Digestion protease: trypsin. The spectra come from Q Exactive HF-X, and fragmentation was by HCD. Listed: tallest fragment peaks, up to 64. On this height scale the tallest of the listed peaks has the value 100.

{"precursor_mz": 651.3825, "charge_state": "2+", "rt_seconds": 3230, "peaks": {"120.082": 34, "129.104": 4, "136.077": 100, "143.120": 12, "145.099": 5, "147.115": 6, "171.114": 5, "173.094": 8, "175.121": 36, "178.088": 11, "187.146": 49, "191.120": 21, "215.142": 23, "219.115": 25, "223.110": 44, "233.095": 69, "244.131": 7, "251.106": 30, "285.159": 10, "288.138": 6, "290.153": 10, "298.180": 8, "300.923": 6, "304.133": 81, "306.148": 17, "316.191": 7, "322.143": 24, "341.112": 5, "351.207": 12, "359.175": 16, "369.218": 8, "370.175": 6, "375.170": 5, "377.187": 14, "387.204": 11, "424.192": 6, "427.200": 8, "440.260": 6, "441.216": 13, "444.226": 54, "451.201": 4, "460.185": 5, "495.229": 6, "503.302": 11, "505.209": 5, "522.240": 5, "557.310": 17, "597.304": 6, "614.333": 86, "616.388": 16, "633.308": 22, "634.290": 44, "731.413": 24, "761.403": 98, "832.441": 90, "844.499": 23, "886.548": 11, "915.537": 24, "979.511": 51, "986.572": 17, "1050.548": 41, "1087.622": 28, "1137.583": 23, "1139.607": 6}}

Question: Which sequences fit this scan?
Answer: TLTAALDLSLQR
Match confidence: 0.99

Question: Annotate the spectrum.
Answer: a2 at 187.146 | y1 at 175.121 | y10 at 1087.622 | y8 at 915.537 | y6 at 731.413 | y7 at 844.499 | b2 at 215.142 | y9 at 986.572 | y5 at 616.388 | y4 at 503.302 | b3-H2O at 298.180 | b4-H2O at 369.218 | b3 at 316.191 | b5-H2O at 440.260
Apparently also in the isolation window: YSAFAFGLGPDR (2+, m/z 650.83): b2 at 251.106 | b3 at 322.143 | y3 at 387.204 | y4 at 444.226 | y5 at 557.310 | y6 at 614.333 | y7 at 761.403 | y8 at 832.441 | y9 at 979.511 | y10 at 1050.548 | y11 at 1137.583